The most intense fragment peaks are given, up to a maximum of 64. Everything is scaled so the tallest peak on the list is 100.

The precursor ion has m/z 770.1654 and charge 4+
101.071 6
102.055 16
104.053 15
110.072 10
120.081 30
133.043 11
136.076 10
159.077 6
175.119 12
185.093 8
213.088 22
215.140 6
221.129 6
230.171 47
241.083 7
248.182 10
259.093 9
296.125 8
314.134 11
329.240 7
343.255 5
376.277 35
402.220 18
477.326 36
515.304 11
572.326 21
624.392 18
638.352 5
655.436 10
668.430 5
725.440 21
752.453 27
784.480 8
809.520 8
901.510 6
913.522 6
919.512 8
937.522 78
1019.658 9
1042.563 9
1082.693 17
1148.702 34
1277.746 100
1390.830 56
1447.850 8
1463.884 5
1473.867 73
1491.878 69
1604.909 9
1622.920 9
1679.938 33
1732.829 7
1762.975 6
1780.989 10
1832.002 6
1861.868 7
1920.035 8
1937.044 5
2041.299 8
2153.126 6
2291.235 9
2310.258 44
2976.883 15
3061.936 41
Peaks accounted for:
102.055,imm E
104.053,imm M
120.081,imm F
133.043,imm C(cam)
159.077,int. GT
185.093,int. PD-28
213.088,int. PD
215.140,int. LT
230.171,cleaved tag
241.083,int. EE-18
259.093,int. EE
296.125,int. PDT-18
314.134,int. PDT
343.255,b1
376.277,y1
477.326,y2
624.392,y3
725.440,y4
809.520,b6
919.512,y6-18
937.522,y6
1019.658,b8
1148.702,b9
1277.746,b10
1390.830,b11
1463.884,a12
1473.867,b12-18
1491.878,b12
1604.909,b13-18
1622.920,b13
1679.938,b14
1762.975,b15-18
1780.989,b15
What it could be:
1. (tmt)-LRPAAAPLEELTMGTSC(cam)LPDTFTK(tmt) (prob. 99%)
Modifications: a TMT 6/10/11-plex tag on the N-terminus, carbamidomethylation on C17 and a TMT 6/10/11-plex tag on K24 | Molecular formula: C130[13C]8H227N31[15N]2O41S2 | Precursor mass error: -0.6 ppm | Matched intensity: 69% | Protein: General transcription factor 3C polypeptide 1 (GTF3C1, Q12789) | Position in protein: 1688-1711 | Observed mass: 3076.632 Da

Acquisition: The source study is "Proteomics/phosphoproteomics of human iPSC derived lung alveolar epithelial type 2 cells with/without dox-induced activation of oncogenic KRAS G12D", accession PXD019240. The sample comes from Homo sapiens. Recorded for this sample: strain: iPSC line with NKX2-1 GFP and SFTPC tdTomato reporters; material: iPSC-derived alveolar epithelial type 2 cells; genotype: doxycycline-inducible KRAS G12D in AAVS1; extract: whole proteome; tmt mix: doxycycline vs vehicle. The protease here was trypsin. The instrument in this experiment was Q Exactive HF-X. Where isotope peaks gave a fragment's charge, it was converted to its singly charged m/z.